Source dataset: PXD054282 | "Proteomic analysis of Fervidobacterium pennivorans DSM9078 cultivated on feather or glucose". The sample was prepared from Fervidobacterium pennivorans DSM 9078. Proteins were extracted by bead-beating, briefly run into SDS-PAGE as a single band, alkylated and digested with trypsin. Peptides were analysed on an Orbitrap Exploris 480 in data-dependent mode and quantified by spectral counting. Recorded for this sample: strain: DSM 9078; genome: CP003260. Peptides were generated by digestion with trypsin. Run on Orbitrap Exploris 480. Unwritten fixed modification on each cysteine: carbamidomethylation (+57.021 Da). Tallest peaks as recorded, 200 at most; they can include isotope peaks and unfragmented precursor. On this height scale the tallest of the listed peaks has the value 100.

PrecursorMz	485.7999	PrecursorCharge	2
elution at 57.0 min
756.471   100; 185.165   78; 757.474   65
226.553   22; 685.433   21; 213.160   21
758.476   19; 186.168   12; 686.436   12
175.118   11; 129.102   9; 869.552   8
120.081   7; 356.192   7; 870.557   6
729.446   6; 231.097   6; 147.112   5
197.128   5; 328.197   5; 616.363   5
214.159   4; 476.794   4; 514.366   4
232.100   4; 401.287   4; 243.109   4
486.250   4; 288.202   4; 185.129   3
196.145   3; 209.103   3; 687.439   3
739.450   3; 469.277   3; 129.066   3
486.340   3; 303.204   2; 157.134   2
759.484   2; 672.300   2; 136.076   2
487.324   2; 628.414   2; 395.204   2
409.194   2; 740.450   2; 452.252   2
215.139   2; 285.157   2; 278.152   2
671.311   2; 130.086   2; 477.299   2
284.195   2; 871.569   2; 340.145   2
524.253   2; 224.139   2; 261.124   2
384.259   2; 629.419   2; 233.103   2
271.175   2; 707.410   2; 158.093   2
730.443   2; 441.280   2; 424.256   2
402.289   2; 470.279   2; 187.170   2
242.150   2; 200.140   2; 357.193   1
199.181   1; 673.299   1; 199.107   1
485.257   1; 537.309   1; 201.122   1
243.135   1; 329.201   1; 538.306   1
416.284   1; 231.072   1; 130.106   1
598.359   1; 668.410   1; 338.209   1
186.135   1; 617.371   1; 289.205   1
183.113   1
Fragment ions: 129.10 -> y1-18, 729.45 -> y7, 147.11 -> y1, 616.36 -> y6, 214.16 -> a2, 476.79 -> precursor-18^2, 303.20 -> y3, 130.09 -> y1-17, 477.30 -> precursor-18^2+i, 224.14 -> b2-18, 707.41 -> b7-18, 730.44 -> y7+i, 242.15 -> b2, 537.31 -> b5-18, 416.28 -> y4, 130.11 -> y1-18+i, 598.36 -> y6-18, 338.21 -> b3-17, 617.37 -> y6+i
Likeliest peptide: QILEAIGVK
Match confidence: 0.45
Other possibilities: QLLEAIGVK (0.45)
Mass alone cannot separate the I and L versions.
Apparently also in the isolation window: VIAGNIILR (2+), giving 175.12 -> y1, 213.16 -> b2, 284.20 -> b3, 288.20 -> y2, 401.29 -> y3, 514.37 -> y4, 628.41 -> y5, 685.43 -> y6, 756.47 -> y7, 869.55 -> y8